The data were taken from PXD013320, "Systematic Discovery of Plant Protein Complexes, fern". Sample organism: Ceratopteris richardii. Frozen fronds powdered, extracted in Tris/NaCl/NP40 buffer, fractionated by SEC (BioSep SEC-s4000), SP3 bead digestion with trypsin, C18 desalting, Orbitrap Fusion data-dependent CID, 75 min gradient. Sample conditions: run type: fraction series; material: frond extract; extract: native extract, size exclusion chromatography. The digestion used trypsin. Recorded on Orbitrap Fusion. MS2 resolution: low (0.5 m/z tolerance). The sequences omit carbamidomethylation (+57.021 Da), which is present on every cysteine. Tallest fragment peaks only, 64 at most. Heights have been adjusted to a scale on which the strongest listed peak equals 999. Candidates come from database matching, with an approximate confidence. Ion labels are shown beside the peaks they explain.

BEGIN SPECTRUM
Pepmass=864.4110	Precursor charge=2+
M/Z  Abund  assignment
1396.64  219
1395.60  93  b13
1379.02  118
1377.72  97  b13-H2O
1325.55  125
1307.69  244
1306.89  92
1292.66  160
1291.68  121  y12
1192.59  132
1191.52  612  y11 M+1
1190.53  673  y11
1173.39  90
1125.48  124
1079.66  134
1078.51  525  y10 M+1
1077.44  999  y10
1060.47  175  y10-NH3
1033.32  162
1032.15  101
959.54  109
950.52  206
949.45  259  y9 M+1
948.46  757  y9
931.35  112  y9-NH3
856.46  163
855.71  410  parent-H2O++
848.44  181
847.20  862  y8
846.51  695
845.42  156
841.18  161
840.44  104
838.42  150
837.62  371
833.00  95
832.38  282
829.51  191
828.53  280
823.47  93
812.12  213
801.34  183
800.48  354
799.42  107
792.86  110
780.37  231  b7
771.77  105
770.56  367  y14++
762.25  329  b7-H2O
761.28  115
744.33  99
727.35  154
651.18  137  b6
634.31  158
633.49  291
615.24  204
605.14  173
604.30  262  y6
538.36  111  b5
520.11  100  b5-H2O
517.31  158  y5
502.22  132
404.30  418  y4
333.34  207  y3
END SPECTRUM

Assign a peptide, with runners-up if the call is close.
TSM[Oxidation]TTLETNESLASAR
Assignment confidence: 99%
Competing matches: n/a